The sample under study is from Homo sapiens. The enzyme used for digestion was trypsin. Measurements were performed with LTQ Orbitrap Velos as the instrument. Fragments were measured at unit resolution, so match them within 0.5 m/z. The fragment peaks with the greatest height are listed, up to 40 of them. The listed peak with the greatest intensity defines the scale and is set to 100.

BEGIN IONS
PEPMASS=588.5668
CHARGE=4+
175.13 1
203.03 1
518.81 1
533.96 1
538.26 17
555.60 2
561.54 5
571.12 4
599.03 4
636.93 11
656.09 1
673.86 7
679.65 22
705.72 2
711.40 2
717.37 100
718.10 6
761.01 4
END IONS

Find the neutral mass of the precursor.
Computed: 2350.238 Da. Method: (m/z − 1.00728) × 4.

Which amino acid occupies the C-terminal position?
Arginine, written R.

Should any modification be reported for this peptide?
No modifications to list.

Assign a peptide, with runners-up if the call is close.
AMLQLLQDKDTYSWLLKER, 99%

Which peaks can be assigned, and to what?
203.03,b2
561.54,y13+++
636.93,y15+++
679.65,y16+++
717.37,y17+++
761.01,y18+++

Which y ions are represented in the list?
y13, y15, y16, y17 and y18.